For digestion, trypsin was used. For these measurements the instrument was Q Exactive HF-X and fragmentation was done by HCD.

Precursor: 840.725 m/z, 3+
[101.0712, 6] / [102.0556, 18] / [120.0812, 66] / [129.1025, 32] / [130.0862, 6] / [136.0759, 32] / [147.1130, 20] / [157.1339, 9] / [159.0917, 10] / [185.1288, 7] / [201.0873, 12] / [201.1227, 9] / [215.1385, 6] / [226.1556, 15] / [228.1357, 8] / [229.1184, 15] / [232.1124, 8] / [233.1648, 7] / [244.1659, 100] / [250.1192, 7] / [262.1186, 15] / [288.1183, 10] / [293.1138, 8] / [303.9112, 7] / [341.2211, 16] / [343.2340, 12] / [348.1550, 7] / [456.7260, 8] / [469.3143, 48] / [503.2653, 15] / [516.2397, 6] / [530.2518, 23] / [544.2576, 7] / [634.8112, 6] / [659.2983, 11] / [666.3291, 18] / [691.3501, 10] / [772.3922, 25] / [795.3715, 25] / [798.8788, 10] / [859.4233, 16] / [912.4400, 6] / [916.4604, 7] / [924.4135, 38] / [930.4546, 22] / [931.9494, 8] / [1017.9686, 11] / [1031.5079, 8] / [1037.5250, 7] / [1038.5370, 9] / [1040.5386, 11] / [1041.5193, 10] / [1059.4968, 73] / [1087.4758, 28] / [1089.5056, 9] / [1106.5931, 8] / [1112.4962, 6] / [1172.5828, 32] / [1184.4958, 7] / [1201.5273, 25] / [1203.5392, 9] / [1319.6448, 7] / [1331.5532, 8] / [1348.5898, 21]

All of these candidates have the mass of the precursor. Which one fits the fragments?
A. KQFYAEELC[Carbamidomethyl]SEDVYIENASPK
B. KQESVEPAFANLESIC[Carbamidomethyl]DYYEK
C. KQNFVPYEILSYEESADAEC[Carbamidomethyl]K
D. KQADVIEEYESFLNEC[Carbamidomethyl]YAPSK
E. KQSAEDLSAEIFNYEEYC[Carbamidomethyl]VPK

E, peptide KQSAEDLSAEIFNYEEYC[Carbamidomethyl]VPK. A count of matched b and y ions gives 2 for A, 1 for B, 1 for C, 1 for D and 19 for E.

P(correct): 99%
Assigned peaks: y1 (147.1130) | y2 (244.1659) | y3 (343.2340) | y4 (503.2653) | y5 (666.3291) | y6 (795.3715) | y7 (924.4135) | y8 (1087.4758) | y9 (1201.5273) | y10 (1348.5898) | b6 (659.2983) | b7 (772.3922) | b8 (859.4233) | b9 (930.4546) | b10 (1059.4968) | b10(2+) (530.2518) | b11 (1172.5828) | b12 (1319.6448) | b14(2+) (798.8788) | y1-H2O (129.1025) | y1-NH3 (130.0862) | y2-H2O (226.1556) | y9-NH3 (1184.4958) | y10-NH3 (1331.5532) | b9-H2O (912.4400) | b9-H2O(2+) (456.7260) | a10 (1031.5079) | internal AE (201.0873) | internal LS (201.1227) | internal DL (229.1184) | internal FN (262.1186) | internal SAE (288.1183) | internal YE (293.1138) | immonium Q (101.0712) | immonium E (102.0556) | immonium F (120.0812) | immonium Y (136.0759)